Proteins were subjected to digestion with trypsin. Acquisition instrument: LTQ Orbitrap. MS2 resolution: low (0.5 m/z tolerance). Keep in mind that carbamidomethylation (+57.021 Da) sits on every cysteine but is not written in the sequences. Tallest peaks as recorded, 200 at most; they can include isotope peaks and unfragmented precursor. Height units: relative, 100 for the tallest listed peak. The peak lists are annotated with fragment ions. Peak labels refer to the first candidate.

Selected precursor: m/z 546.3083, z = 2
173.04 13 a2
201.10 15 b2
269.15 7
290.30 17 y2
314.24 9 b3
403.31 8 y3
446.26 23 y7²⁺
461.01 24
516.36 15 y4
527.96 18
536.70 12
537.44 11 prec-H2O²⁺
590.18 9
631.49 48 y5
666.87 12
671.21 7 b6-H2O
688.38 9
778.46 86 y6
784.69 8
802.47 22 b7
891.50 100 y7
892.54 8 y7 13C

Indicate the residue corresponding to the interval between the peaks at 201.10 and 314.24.
With a residue mass of 113.08, leucine or isoleucine (L/I) matches the gap of 113.14.

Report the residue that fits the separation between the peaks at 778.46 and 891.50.
Measured gap 113.04 versus residue mass 113.08: a match to leucine or isoleucine (L/I).

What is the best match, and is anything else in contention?
SLLFDLLDR (99%)

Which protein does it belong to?
BP28 C-terminal domain-containing protein (OsJ_15679, B9FGF9), residues 986 to 994 (not unique: other genes encoding it, 1).

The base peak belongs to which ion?
m/z 891.50, ion y7, the last 7 residues (LFDLLDR), charge 1+.